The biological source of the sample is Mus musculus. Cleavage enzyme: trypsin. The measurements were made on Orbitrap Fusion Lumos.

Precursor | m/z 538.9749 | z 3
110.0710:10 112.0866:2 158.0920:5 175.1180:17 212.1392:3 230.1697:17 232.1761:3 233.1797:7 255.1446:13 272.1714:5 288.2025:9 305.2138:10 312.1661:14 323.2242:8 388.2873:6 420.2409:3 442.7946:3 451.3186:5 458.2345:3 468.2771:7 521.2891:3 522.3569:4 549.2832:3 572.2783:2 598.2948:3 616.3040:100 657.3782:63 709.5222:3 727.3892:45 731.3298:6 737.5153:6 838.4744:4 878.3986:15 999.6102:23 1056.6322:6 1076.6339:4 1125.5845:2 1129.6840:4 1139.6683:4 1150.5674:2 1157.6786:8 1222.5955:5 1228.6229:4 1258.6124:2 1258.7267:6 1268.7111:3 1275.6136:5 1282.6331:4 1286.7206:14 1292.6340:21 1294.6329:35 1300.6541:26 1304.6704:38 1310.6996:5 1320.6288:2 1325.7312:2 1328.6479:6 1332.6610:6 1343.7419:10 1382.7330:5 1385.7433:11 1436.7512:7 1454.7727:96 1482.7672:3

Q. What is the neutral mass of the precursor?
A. From (m/z − 1.00728) × 3 we get 1613.903 Da.

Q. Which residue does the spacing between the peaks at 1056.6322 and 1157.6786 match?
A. The spacing comes out at 101.0464. That corresponds to threonine (T), residue mass 101.0477.

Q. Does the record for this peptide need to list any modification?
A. Yes, this peptide carries a TMTpro tag on the N-terminus and a TMTpro tag on K1.

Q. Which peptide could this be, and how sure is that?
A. [TMTpro]-K[TMTpro]FDGTEGPR
Confidence: confident, 99%

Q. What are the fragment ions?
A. y1 = 175.1180 | y2 = 272.1714 | y4 = 458.2345 | y6 = 616.3040 | y7 = 731.3298 | y8 = 878.3986 | b1 = 737.5153 | b2^2 = 442.7946 | b3 = 999.6102 | b4 = 1056.6322 | b5 = 1157.6786 | b6 = 1286.7206 | b7 = 1343.7419 | y1-NH3 = 158.0920 | y2-NH3 = 255.1446 | y3-NH3 = 312.1661 | y6-H2O = 598.2948 | b5-H2O = 1139.6683 | b6-H2O = 1268.7111 | b7-H2O = 1325.7312 | a1 = 709.5222 | a5 = 1129.6840 | a6 = 1258.7267 | R-NH3 immonium = 112.0866 | whole tag = 305.2138

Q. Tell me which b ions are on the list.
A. b1, b2, b3, b4, b5, b6 and b7.

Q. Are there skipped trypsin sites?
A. 1, located after K1.

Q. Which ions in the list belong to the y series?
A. y1, y2, y4, y6, y7 and y8.

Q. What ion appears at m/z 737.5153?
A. The peak at m/z 737.5153 is assigned to b1, which represents the first residue (K), charge 1+.